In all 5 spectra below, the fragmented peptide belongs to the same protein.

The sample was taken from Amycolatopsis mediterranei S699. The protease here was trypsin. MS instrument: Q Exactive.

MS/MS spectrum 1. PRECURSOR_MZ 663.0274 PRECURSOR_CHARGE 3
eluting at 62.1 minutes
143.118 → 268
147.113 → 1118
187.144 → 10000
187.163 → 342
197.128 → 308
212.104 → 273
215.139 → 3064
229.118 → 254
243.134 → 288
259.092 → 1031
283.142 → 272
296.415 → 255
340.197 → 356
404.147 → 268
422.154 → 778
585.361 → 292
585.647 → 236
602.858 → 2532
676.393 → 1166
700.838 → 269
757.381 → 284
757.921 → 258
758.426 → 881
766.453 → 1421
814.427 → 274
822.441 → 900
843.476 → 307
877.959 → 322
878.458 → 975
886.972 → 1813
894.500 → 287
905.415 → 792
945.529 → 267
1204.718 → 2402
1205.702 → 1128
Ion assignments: 147.113 (y_1), 187.144 (y_3^2), 197.128 (b_2-H2O), 212.104 (int PN), 215.139 (b_2), 243.134 (int LE), 259.092 (int EE), 340.197 (int PNK), 404.147 (int EEY-H2O), 422.154 (int EEY), 602.858 (y_10^2), 676.393 (y_11^2), 757.921 (y_12^2), 766.453 (y_6), 822.441 (y_13^2), 877.959 (y_14-H2O^2), 878.458 (y_14-NH3^2), 886.972 (y_14^2), 1204.718 (y_10)
Proposed peptide: TLEEYFPNKVHQQLIK, very high, 99%

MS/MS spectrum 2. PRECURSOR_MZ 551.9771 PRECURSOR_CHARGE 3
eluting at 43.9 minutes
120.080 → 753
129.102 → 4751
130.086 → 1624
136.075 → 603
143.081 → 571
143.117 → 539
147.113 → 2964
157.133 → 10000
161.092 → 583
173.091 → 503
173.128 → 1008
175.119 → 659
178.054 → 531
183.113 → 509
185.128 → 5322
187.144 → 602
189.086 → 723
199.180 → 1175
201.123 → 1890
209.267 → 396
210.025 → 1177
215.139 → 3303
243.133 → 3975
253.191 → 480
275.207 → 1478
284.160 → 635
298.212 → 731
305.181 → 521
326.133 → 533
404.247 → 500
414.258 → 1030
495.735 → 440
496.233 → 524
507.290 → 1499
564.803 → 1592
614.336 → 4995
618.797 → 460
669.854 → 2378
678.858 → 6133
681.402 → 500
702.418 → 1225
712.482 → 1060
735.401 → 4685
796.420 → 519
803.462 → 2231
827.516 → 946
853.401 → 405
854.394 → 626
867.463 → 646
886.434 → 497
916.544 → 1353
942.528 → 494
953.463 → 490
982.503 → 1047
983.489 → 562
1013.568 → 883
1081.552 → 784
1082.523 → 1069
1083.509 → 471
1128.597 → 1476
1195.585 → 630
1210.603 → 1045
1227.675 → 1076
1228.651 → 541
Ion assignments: 129.102 (y_1-H2O), 130.086 (y_1-NH3), 147.113 (y_1), 157.133 (a_2), 185.128 (b_2), 215.139 (int IE-CO), 243.133 (int IE), 275.207 (y_2), 298.212 (b_3), 414.258 (y_7^2), 507.290 (y_9^2), 564.803 (y_10^2), 614.336 (y_11^2), 669.854 (y_12-H2O^2), 678.858 (y_12^2), 712.482 (y_6), 735.401 (y_13^2), 827.516 (y_7), 942.528 (y_8), 1013.568 (y_9), 1128.597 (y_10), 1195.585 (b_11), 1227.675 (y_11)
Proposed peptide: ALIEVDADDRPALKK, very high, 99%
Likely co-fragmented peptide: STLTNALVGTK (2+, m/z 552.82): 189.086 (b_2), 305.181 (y_3), 404.247 (y_4), 702.418 (y_7), 803.462 (y_8), 916.544 (y_9)

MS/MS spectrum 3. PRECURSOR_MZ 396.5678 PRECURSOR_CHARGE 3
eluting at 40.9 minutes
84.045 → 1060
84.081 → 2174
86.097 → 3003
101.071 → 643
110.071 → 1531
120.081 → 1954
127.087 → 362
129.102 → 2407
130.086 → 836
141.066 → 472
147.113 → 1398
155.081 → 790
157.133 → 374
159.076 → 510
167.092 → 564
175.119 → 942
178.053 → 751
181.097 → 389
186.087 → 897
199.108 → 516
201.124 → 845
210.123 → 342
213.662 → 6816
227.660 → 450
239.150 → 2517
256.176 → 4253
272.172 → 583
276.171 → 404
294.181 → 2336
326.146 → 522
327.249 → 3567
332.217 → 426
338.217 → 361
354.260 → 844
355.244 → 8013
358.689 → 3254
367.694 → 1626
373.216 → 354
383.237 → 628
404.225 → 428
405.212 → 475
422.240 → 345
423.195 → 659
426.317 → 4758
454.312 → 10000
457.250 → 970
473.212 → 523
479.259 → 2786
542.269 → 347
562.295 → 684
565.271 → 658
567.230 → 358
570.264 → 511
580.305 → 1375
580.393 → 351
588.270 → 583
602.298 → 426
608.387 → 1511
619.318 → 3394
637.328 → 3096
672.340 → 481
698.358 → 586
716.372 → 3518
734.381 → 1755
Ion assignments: 84.045 (immonium Q-NH3), 84.081 (immonium K-NH3), 101.071 (immonium Q), 120.081 (b_2-NH3^2), 127.087 (int PG-CO), 129.102 (y_1-H2O), 130.086 (y_1-NH3), 141.066 (int GT-H2O), 147.113 (y_1), 155.081 (int PG), 159.076 (int GT), 186.087 (int GQ), 227.660 (b_4^2), 239.150 (b_2-NH3), 256.176 (b_2), 276.171 (y_2-H2O), 294.181 (y_2), 327.249 (a_3), 338.217 (b_3-NH3), 355.244 (b_3), 358.689 (y_7-H2O^2), 367.694 (y_7^2), 404.225 (y_3-H2O), 405.212 (y_3-NH3), 422.240 (y_3), 426.317 (a_4), 454.312 (b_4), 479.259 (y_4), 562.295 (y_5-H2O), 580.305 (y_5), 580.393 (a_6), 608.387 (b_6), 619.318 (y_6-H2O), 637.328 (y_6), 716.372 (y_7-H2O), 734.381 (y_7)
Proposed peptide: VRVVPGTGQFK, very high, 99%

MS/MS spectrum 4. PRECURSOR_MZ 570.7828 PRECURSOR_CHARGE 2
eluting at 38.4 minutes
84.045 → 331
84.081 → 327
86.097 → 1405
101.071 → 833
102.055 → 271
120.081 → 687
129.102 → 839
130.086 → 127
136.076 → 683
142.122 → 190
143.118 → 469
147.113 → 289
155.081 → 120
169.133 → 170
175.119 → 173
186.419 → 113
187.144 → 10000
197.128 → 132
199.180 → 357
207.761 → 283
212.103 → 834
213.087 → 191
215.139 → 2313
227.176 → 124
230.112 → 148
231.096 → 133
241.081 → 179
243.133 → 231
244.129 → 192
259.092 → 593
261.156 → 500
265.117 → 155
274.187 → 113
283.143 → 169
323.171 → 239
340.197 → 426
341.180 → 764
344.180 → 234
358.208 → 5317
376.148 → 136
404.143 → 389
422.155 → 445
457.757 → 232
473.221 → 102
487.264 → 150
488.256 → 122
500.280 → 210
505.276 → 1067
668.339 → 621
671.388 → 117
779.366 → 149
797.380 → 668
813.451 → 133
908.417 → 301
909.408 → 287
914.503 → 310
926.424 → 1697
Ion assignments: 84.045 (immonium E-H2O), 84.081 (immonium K-NH3), 86.097 (immonium L/I), 102.055 (immonium E), 120.081 (immonium F), 129.102 (y_1-H2O), 130.086 (y_1-NH3), 136.076 (immonium Y), 147.113 (y_1), 187.144 (a_2), 197.128 (b_2-H2O), 212.103 (int PN), 215.139 (b_2), 231.096 (int EE-CO), 241.081 (int EE-H2O), 243.133 (int LE), 244.129 (y_2-NH3), 259.092 (int EE), 261.156 (y_2), 340.197 (y_3-H2O), 341.180 (y_3-NH3), 344.180 (b_3), 358.208 (y_3), 404.143 (int EEY-H2O), 422.155 (int EEY), 473.221 (b_4), 487.264 (y_4-H2O), 505.276 (y_4), 668.339 (y_5), 779.366 (y_6-H2O), 797.380 (y_6), 908.417 (y_7-H2O), 926.424 (y_7)
Proposed peptide: TLEEYFPNK, very high, 99%

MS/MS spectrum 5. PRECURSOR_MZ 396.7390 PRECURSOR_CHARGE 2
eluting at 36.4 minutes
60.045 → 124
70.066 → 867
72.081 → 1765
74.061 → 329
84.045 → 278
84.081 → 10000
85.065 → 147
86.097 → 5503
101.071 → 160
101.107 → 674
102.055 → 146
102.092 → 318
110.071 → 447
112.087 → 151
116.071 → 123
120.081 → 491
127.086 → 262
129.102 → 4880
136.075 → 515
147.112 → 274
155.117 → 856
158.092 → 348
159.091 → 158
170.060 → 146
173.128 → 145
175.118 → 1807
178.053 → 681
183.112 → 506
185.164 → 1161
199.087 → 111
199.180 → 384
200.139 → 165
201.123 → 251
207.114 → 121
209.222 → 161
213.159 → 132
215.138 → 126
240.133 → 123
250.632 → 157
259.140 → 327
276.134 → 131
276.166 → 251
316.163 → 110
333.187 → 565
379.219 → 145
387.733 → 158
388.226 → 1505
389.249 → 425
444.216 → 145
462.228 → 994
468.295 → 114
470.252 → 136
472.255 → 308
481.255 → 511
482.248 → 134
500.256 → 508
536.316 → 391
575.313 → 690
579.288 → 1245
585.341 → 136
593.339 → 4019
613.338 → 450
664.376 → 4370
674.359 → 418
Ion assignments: 74.061 (immonium T), 84.081 (immonium K-NH3), 86.097 (immonium L/I), 101.107 (a_1), 112.087 (immonium R-NH3), 120.081 (immonium F), 158.092 (y_1-NH3), 175.118 (y_1), 183.112 (b_2-NH3), 200.139 (b_2), 240.133 (b_3-NH3), 259.140 (y_2-NH3), 276.134 (int AGF), 276.166 (y_2), 387.733 (p-H2O^2), 388.226 (p-NH3^2), 389.249 (y_3), 536.316 (y_4), 593.339 (y_5), 664.376 (y_6)
Proposed peptide: KAGFLTR, very high, 99%

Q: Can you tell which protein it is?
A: Small ribosomal subunit protein uS9 (rpsI, A0A9R0U647).

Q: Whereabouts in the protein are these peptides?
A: VRVVPGTGQFK (76-86), TLEEYFPNK (91-99), TLEEYFPNKVHQQLIK (91-106), ALIEVDADDRPALKK (143-157), KAGFLTR (157-163).

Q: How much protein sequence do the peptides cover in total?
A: Of 187 residues, they cover 48 (26%).